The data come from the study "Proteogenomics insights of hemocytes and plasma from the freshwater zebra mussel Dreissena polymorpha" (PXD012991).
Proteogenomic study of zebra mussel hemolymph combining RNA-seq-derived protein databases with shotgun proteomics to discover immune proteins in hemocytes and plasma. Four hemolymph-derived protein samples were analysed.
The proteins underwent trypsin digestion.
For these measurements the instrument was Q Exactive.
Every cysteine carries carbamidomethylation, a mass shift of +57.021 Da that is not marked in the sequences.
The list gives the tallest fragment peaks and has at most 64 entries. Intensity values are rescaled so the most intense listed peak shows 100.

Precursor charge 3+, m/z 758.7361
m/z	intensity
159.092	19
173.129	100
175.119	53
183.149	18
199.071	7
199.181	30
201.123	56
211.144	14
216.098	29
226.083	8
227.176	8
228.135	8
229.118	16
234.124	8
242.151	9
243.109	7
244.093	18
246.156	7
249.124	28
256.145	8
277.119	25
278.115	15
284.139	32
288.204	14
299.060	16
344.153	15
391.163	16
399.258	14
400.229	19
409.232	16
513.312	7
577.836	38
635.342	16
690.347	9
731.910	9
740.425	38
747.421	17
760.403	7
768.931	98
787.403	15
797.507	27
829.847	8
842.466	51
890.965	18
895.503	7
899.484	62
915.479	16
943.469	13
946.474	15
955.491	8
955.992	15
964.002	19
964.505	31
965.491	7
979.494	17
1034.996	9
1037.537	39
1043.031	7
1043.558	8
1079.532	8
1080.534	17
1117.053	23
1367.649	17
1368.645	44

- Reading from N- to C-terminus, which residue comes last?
  R (arginine).

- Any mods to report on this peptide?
  No reportable modification.

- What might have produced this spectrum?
  #1 SIFENFGPIDEIDIKRPQR [near certain, 99%]

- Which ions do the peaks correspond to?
  y1: 175.119
y3: 400.229
y6: 797.507
y6++: 399.258
y8++: 513.312
y9++: 577.836
y10++: 635.342
y12++: 740.425
y13++: 768.931
y14++: 842.466
y15++: 899.484
y16++: 964.002
y17++: 1037.537
b2: 201.123
y7-NH3: 895.503
y12-NH3++: 731.910
y13-NH3++: 760.403
y15-NH3++: 890.965
y16-NH3++: 955.491
a2: 173.129
int PI-CO: 183.149
int PI: 211.144
int EN-CO: 216.098
int EN-H2O: 226.083
int ID: 229.118
int EN: 244.093
int FE-CO: 249.124
int FE: 277.119
int FEN: 391.163
y16-NH3++ isotope: 955.992
y16++ isotope: 964.505

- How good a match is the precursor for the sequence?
  The computed m/z is 758.7341; the error is therefore +2.7 ppm.

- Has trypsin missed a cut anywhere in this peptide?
  n = 1; after K15.

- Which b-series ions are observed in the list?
  b2.

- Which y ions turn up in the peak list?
  y1, y3, y6, y8, y9, y10, y12, y13, y14, y15, y16 and y17.